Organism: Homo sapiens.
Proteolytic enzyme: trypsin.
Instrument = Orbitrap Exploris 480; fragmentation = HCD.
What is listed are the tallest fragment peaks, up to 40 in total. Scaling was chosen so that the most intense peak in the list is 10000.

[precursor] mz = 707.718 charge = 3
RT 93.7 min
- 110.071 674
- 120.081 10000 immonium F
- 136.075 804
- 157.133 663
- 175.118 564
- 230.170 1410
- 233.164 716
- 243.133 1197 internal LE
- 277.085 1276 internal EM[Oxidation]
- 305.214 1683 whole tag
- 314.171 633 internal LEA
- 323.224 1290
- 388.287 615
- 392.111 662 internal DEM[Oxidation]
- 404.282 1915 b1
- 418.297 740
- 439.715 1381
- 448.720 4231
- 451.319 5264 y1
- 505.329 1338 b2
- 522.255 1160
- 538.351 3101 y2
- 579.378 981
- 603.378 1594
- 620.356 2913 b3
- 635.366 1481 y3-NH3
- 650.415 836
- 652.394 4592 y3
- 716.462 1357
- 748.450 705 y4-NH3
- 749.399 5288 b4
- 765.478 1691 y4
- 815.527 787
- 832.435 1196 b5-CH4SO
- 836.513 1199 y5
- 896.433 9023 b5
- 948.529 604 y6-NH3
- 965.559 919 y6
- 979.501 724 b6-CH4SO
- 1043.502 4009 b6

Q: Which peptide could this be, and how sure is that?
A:
* [TMTpro]-VTDEM[Oxidation]FLEALNSK[TMTpro] (very strong)